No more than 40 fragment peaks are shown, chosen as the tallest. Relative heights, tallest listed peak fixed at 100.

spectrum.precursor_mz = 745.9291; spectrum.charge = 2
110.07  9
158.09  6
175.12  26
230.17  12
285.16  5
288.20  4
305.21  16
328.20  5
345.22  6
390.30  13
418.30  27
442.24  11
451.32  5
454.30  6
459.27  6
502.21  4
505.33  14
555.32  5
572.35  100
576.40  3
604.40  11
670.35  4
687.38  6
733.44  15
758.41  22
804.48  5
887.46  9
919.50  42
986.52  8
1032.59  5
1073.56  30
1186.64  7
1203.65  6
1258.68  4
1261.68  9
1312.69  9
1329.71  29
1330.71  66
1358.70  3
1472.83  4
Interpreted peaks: 175.12 y1 +R, 288.20 y2 +L, 345.22 y3 +G, 459.27 y4 +N, 572.35 y5 +I, 687.38 y6 +D, 758.41 y7 +A, 887.46 y8 +E, 986.52 y9 +V, 1073.56 y10 +S, 418.30 b1 +[TMTpro]-L, 505.33 b2 +S, 604.40 b3 +V, 733.44 b4 +E, 804.48 b5 +A, 919.50 b6 +D, 1032.59 b7 +I, 1203.65 b9 +NG, 158.09 y1-NH3, 328.20 y3-NH3, 442.24 y4-NH3, 555.32 y5-NH3, 670.35 y6-NH3, 390.30 a1, 576.40 a3, 285.16 int ING, 305.21 tag ion
Candidate: [TMTpro]-LSVEADINGLR - almost certain
Modified residues: a TMTpro tag on the N-terminus
Elemental formula: C58[13C]7H112N16[15N]2O21
Calculated mass: 1489.8425 Da
Matched intensity: 71%
Bond coverage: 10 of 10
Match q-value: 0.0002

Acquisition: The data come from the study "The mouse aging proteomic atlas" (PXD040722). Sample from Mus musculus. Digested with trypsin. Spectrometer: Orbitrap Fusion Lumos.